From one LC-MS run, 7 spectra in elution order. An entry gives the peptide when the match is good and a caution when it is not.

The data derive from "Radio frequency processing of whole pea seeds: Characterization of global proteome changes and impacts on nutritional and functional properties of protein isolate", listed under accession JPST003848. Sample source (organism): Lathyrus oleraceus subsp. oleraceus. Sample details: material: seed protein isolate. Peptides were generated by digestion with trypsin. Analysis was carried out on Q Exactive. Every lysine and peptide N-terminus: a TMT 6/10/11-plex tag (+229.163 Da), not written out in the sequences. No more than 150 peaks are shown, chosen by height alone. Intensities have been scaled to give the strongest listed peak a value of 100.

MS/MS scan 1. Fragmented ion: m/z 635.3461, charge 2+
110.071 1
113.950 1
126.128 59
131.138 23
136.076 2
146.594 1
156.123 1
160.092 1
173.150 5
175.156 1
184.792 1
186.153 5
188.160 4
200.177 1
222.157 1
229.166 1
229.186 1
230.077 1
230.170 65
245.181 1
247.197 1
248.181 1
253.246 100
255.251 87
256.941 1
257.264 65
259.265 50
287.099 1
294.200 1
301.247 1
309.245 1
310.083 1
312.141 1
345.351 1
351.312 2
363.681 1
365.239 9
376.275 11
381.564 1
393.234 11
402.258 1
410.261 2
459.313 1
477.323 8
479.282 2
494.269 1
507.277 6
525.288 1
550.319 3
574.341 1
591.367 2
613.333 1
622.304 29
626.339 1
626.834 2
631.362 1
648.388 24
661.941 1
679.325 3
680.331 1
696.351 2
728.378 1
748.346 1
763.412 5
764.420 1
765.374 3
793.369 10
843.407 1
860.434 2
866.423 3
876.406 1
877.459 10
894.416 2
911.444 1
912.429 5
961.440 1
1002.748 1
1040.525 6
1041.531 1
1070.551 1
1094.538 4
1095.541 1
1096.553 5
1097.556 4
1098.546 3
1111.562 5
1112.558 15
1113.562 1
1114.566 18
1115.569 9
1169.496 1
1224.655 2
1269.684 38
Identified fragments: 230.170 [tag ion] | 126.128 [tag reporter] | 1269.684 [precursor] | 622.304 [b4] | 648.388 [y4] | 131.138 [tag reporter] | 393.234 [b1] | 376.275 [y1] | 877.459 [y7] | 793.369 [b6] | 365.239 [a1] | 477.323 [y2] | 507.277 [b3] | 763.412 [y5] | 679.325 [b5] | 765.374 [a6] | 866.423 [a7] | 479.282 [a3] | 626.834 [precursor-NH3^2+] | 591.367 [y3] | 894.416 [b7] | 860.434 [y7-NH3] | 136.076 [imm. Y] | 876.406 [b7-H2O] | 574.341 [y3-NH3] | 626.339 [precursor-H2O^2+] | 631.362 [y4-NH3] | 459.313 [y2-H2O] | 230.077 [internal GGD] | 287.099 [internal DGN] | 680.331 [b5 M+1] | 764.420 [y5 M+1]
Match: YGGDGNTK
Conf.: possible, 55%
Could also be: GYGDGNTK [unlikely, 15%]
The peaks leave doubt about the order of one residue pair.

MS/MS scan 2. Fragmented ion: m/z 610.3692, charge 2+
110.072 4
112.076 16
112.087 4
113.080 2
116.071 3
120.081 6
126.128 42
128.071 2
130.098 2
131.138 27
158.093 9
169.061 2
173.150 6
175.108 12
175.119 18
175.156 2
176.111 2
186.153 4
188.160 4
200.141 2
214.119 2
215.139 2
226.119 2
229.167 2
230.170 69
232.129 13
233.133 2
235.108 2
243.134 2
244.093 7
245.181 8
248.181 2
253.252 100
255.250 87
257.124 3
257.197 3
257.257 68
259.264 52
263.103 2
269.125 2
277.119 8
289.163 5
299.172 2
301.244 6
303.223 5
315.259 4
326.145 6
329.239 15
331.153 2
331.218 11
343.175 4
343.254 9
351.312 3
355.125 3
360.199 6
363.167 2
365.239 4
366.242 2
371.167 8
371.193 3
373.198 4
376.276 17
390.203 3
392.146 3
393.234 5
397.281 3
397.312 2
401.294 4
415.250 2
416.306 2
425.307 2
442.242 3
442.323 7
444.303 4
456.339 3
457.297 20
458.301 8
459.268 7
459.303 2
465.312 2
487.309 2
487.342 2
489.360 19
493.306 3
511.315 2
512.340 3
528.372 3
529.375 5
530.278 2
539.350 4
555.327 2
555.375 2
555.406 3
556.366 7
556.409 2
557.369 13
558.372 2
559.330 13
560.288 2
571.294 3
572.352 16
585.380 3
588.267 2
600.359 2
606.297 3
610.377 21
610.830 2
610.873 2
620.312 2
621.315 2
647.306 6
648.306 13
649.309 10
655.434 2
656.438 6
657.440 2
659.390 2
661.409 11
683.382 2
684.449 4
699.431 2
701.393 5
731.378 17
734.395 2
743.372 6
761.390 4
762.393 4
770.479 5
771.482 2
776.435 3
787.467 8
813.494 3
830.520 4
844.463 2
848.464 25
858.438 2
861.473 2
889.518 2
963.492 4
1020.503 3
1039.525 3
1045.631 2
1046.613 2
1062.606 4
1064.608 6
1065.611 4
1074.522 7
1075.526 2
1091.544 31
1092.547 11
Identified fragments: 230.170 [tag ion] | 126.128 [tag reporter] | 131.138 [tag reporter] | 489.360 [y2] | 731.378 [b5] | 376.276 [y1] | 559.330 [b3] | 661.409 [y4] | 331.218 [b1] | 303.223 [a1] | 444.303 [b2] | 776.435 [y5] | 889.518 [y6] | 844.463 [b6] | 416.306 [a2]
Match: TIDGDLK
Conf.: probable, 90%
Formula: C48[13C]8H96N10[15N]2O17
From protein: Pyrophosphate--fructose 6-phosphate 1-phosphotransferase subunit beta (PFP-BETA, A0A9D4X7T7)

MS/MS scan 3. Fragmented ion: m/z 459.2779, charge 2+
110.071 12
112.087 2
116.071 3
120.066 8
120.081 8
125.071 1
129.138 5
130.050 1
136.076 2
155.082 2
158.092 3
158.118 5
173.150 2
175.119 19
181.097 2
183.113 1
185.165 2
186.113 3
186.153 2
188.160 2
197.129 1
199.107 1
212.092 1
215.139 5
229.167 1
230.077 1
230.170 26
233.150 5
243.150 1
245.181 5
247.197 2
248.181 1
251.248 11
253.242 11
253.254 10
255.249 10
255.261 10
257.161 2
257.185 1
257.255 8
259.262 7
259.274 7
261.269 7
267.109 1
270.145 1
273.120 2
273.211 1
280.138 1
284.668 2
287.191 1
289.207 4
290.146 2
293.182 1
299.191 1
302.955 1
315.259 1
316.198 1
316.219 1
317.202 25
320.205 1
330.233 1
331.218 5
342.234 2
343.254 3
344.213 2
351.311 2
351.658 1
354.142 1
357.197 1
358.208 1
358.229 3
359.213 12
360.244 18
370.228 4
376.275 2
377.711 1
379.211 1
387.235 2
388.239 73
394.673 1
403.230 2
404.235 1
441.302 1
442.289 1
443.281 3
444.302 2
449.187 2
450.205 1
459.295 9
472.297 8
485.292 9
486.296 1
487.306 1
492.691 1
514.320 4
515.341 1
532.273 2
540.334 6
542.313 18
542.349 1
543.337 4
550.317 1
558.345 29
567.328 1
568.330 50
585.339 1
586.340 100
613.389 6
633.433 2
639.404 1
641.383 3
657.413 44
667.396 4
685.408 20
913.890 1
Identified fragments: 586.340 [b4] | 388.239 [b2] | 568.330 [b4-H2O] | 657.413 [a5] | 558.345 [a4] | 230.170 [tag ion] | 317.202 [b1] | 685.408 [b5] | 360.244 [a2] | 485.292 [b3] | 120.066 [y1] | 233.150 [y2] | 129.138 [tag reporter] | 215.139 [y2-H2O] | 370.228 [b2-H2O] | 289.207 [a1] | 667.396 [b5-H2O] | 181.097 [internal PT-H2O] | 199.107 [internal PT] | 270.145 [internal APT] | 486.296 [b3 M+1]
Match: SAPTVIT
Conf.: probable, 95%
Formula: C38[13C]4H73N8[15N]O13

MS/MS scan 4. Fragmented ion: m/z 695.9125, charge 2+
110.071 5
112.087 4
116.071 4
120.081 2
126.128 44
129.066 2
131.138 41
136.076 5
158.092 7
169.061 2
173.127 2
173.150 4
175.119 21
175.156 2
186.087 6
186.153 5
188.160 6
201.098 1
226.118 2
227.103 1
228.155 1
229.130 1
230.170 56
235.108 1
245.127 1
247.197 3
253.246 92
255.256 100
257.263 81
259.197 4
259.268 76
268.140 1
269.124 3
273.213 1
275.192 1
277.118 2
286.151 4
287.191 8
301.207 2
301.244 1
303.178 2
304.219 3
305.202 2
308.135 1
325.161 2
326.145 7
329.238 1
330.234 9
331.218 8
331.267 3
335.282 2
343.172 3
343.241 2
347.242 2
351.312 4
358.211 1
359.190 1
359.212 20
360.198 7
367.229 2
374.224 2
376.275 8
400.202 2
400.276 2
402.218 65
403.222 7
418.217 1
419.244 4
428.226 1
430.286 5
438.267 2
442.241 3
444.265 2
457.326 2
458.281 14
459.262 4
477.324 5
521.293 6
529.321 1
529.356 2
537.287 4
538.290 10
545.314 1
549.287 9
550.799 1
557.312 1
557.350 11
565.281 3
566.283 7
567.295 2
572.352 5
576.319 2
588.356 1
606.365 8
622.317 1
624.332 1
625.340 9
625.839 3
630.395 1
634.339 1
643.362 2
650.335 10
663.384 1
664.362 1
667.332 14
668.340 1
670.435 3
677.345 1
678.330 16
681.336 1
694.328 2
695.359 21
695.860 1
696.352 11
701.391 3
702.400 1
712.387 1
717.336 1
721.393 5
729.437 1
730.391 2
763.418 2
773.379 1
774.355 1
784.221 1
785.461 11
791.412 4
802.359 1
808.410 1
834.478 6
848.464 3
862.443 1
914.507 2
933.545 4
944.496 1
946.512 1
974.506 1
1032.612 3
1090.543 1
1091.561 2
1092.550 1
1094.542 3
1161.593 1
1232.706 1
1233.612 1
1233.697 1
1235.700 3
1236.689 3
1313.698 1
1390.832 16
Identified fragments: 230.170 [tag ion] | 126.128 [tag reporter] | 131.138 [tag reporter] | 359.212 [b1] | 458.281 [b2] | 785.461 [b5] | 557.350 [b3] | 331.218 [a1] | 376.275 [y1] | 606.365 [y3] | 834.478 [y5] | 477.324 [y2] | 430.286 [a2] | 721.393 [y4] | 933.545 [y6] | 670.435 [b4] | 1032.612 [y7] | 529.356 [a3] | 914.507 [b6] | 588.356 [y3-H2O]
Match: EVVLDETK
Conf.: probable, 90%
Formula: C56[13C]8H109N11[15N]2O20
From protein: protein disulfide-isomerase (KIW84_064444, A0A9D4WBQ9)

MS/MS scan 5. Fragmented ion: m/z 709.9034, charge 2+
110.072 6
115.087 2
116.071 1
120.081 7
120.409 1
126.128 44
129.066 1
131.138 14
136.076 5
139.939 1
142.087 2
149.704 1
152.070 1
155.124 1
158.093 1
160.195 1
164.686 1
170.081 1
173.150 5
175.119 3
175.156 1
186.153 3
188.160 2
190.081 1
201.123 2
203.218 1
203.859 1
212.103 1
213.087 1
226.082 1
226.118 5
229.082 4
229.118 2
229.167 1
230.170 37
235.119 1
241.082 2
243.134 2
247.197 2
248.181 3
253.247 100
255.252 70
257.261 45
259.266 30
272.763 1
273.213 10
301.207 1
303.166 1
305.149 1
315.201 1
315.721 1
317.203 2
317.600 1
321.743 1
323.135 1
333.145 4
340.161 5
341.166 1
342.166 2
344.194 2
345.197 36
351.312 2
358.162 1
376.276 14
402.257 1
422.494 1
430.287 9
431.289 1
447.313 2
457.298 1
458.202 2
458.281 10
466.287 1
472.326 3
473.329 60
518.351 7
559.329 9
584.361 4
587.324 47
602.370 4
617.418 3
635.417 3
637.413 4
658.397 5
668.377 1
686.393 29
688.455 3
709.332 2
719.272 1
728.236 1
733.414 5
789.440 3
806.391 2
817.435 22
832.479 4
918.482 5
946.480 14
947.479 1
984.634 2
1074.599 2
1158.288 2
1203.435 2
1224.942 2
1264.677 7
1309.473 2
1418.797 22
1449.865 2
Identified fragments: 473.329 [y2] | 587.324 [b3] | 126.128 [tag reporter] | 230.170 [tag ion] | 345.197 [b1] | 686.393 [b4] | 1418.797 [precursor] | 817.435 [b5] | 376.276 [y1] | 131.138 [tag reporter] | 946.480 [b6] | 458.281 [b2] | 559.329 [a3] | 430.287 [a2] | 733.414 [y4] | 918.482 [a6] | 658.397 [a4] | 584.361 [y3-H2O] | 602.370 [y3] | 832.479 [y5] | 789.440 [a5] | 1074.599 [y7] | 317.203 [a1] | 668.377 [b4-H2O] | 947.479 [b6 M+1] | 431.289 [a2 M+1]
Match: DIEVMEPK
Conf.: confident, 99%
Formula: C57[13C]8H109N11[15N]2O19S
From protein: 26S proteasome non-ATPase regulatory subunit 2 homolog (KIW84_073756, A0A9D4VQC8)

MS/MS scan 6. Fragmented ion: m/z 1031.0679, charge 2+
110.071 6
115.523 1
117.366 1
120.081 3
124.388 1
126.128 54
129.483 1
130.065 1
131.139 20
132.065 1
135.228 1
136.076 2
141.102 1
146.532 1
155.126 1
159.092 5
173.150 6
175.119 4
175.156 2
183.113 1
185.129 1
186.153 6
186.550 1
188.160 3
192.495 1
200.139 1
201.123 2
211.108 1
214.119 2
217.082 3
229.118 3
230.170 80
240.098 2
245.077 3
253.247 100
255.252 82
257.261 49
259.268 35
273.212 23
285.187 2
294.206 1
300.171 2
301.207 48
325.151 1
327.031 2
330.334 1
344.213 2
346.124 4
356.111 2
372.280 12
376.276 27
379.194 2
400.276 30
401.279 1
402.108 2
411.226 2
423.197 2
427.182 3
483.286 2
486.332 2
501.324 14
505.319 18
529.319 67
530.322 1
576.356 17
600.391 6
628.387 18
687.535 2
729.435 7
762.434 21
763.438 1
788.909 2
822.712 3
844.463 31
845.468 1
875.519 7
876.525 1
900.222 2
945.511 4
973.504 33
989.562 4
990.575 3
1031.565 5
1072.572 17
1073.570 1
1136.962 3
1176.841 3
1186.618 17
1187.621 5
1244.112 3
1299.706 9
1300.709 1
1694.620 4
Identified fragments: 230.170 [tag ion] | 529.319 [b3] | 126.128 [tag reporter] | 301.207 [b1] | 973.504 [b7] | 844.463 [b6] | 400.276 [b2] | 376.276 [y1] | 273.212 [a1] | 762.434 [y4] | 131.139 [tag reporter] | 628.387 [b4] | 505.319 [y2] | 1072.572 [b8] | 1186.618 [b9] | 576.356 [y3] | 501.324 [a3] | 372.280 [a2] | 1299.706 [b10] | 875.519 [y5] | 729.435 [b5] | 600.391 [a4] | 159.092 [imm. W] | 1187.621 [b9 M+1] | 945.511 [a7] | 989.562 [y6] | 346.124 [internal TDE] | 245.077 [internal DE] | 217.082 [internal TD] | 229.118 [internal VE] | 300.171 [internal LW] | 201.123 [internal VT] | 214.119 [internal VN] | 763.438 [y4 M+1] | 211.108 [internal VE-H2O] | 183.113 [internal VT-H2O] | 1300.709 [b10 M+1] | 876.525 [y5 M+1] | 845.468 [b6 M+1] | 530.322 [b3 M+1] | 401.279 [b2 M+1] | 1073.570 [b8 M+1]
Match: AVEVTDEVNLWAEK
Conf.: confident, 99%
Formula: C87[13C]8H151N19[15N]2O29
From protein: Serpin domain-containing protein (KIW84_051541, A0A9D4WMC9)

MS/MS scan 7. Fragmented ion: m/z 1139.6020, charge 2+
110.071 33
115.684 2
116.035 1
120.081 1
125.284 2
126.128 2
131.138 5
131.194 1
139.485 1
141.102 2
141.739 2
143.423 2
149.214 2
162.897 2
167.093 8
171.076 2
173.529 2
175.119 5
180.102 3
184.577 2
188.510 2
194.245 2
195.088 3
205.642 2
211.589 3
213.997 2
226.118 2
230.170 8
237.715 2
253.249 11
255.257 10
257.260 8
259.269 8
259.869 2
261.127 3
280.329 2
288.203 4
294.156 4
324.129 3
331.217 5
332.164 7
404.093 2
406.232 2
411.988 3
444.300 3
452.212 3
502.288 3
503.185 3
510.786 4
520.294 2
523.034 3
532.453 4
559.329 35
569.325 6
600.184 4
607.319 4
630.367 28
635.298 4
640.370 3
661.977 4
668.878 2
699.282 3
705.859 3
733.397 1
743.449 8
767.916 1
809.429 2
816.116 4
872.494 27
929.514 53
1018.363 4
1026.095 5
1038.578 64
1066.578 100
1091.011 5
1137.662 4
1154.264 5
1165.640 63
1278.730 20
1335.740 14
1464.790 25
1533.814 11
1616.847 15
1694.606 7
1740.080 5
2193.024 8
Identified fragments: 1066.578 [b8] | 1038.578 [a8] | 1165.640 [b9] | 929.514 [b7] | 559.329 [b3] | 110.071 [imm. H] | 630.367 [b4] | 872.494 [b6] | 1464.790 [b12] | 1278.730 [b10] | 1335.740 [b11] | 1533.814 [b13-H2O] | 230.170 [tag ion] | 743.449 [b5] | 167.093 [internal GH-CO] | 332.164 [internal LM[+15.9949]A] | 331.217 [b1] | 131.138 [tag reporter] | 294.156 [internal GHV] | 195.088 [internal GH] | 324.129 [internal EGH] | 444.300 [b2] | 261.127 [internal LM[+15.9949]] | 126.128 [tag reporter]
Match: TLDAIEGHVLGESTLM[+15.9949]AIY
Conf.: confident, 99%
Formula: C98[13C]4H165N22[15N]O33S
From protein: Uncharacterized protein (KIW84_076665, A0A9D5A3S9)